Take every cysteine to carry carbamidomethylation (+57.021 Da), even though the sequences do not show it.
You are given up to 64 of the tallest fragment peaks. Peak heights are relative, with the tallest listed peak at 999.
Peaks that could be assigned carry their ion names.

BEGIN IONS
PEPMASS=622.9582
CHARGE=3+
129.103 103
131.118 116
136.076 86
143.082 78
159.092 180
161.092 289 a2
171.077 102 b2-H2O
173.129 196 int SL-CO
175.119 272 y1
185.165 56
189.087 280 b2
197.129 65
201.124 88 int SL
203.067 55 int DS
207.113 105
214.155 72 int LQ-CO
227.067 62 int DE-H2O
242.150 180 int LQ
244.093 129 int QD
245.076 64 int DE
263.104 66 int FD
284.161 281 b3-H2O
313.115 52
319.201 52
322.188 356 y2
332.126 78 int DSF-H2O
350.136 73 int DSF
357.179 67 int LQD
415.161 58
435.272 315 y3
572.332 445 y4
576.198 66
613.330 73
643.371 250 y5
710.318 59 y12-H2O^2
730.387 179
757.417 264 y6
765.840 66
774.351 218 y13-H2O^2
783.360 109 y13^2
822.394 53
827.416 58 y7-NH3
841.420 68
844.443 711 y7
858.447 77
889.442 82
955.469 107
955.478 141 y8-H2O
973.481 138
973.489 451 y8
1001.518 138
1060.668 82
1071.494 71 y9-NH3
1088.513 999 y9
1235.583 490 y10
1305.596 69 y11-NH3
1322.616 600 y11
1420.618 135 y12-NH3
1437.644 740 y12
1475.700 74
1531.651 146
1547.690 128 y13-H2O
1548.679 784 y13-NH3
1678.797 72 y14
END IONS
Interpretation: TSLQDSFDESNAHLFR
How sure: high
Molecular formula: C80H119N23O29
Precursor mass error: -0.9 ppm
Matched intensity: 81%
Backbone bonds with an ion: 14 of 15
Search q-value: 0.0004
Observed mass: 1865.853 Da
Order not shown by the fragments: T1-S2

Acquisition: Origin (species): Enterobacter cloacae. Experimental condition: strain: ATCC 23355; material: cell lysate; extract: streptavidin enrichment of click-labelled proteins. The sample was digested using trypsin. MS/MS acquired on Q Exactive Plus. The software merged each recognised isotope cluster into one peak at charge 1.